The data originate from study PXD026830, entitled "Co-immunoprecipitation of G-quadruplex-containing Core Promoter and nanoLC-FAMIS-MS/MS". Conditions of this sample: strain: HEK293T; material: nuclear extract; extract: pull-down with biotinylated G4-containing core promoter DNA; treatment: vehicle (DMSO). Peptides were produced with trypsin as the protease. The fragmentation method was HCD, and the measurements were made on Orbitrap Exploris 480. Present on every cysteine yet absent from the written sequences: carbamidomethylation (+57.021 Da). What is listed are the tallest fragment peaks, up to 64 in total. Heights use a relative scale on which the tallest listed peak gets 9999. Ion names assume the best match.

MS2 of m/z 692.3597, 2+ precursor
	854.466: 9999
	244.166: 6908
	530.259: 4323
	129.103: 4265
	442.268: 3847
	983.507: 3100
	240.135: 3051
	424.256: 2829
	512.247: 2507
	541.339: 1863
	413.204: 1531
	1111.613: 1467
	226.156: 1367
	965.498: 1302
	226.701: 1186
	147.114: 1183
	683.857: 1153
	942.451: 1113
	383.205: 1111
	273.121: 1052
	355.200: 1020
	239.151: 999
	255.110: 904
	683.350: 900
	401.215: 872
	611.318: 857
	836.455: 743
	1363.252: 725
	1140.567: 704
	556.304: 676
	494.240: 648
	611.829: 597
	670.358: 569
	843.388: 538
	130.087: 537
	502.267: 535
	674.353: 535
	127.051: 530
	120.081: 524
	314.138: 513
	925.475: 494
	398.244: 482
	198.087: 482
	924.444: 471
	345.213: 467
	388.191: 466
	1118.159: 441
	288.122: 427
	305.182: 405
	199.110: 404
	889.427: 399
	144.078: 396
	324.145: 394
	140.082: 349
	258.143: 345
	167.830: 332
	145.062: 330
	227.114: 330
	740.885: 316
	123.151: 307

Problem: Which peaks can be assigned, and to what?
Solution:
147.114 → y1 +K
244.166 → y2 +P
345.213 → y3 +T
442.268 → y4 +P
541.339 → y5 +V
854.466 → y8 +PSE
983.507 → y9 +E
1111.613 → y10 +K
556.304 → y10++
145.062 → b2 +GS
273.121 → b3 +Q
401.215 → b4 +K
530.259 → b5 +E
843.388 → b8 +PSE
942.451 → b9 +V
1140.567 → b11 +PT
129.103 → y1-H2O
130.087 → y1-NH3
226.156 → y2-H2O
424.256 → y4-H2O
836.455 → y8-H2O
965.498 → y9-H2O
611.829 → y11-NH3++
127.051 → b2-H2O
255.110 → b3-H2O
383.205 → b4-H2O
512.247 → b5-H2O
924.444 → b9-H2O
502.267 → a5
683.350 → precursor-H2O++
683.857 → precursor-NH3++
199.110 → int. PT
314.138 → int. EPS
355.200 → int. KEP
413.204 → int. PSEV

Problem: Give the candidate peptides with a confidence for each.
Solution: GSQKEPSEVPTPK
How sure: 0.99

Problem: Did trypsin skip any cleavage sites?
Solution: The chain stayed uncut after K4, which makes 1.

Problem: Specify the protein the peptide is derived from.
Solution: High mobility group protein HMG-I/HMG-Y (HMGA1, P17096), residues 43 to 55.

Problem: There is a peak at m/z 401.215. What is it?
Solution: You are looking at b4 at m/z 401.215, which corresponds to the first 4 residues (GSQK), charge 1+.